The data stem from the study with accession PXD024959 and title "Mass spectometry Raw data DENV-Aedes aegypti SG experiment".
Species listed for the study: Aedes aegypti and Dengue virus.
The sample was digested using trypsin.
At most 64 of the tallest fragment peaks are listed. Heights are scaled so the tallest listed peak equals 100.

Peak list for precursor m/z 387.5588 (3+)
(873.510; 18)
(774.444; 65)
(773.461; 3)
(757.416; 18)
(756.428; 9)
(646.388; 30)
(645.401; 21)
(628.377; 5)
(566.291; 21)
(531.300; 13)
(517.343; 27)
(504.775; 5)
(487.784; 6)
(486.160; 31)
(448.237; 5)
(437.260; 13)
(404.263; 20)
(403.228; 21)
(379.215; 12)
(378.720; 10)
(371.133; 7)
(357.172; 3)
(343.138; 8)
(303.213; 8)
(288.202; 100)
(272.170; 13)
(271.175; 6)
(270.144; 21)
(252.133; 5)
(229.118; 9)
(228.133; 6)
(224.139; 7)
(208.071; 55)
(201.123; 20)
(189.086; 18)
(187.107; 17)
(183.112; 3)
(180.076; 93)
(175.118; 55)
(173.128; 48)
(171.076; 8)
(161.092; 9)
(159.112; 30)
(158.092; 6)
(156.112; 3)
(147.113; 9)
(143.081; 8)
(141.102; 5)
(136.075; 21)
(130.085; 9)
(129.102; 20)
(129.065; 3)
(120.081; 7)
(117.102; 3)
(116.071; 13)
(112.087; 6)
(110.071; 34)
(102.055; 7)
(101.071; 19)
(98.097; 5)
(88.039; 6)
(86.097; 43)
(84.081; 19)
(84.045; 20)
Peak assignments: y1 175.118 | y2 303.213 | y3 404.263 | y4 517.343 | y5 645.401 | y6 774.444 | y7 873.510 | y7(2+) 437.260 | y8(2+) 487.784 | y9(2+) 531.300 | b2 187.107 | y1-NH3 158.092 | y5-NH3 628.377 | y6-H2O 756.428 | y6-H2O(2+) 378.720 | y6-NH3(2+) 379.215 | b3-H2O 270.144 | a2 159.112 | imm Q-NH3 84.045 | imm K-NH3 84.081 | imm L/I 86.097 | imm Q 101.071 | imm R-NH3 112.087
Candidate sequences:
1. VSTVQ[+0.9840]QLTKR: 75%
2. VSTVQQ[+0.9840]LTKR: 20%
Precursor neutral mass: 1159.655 Da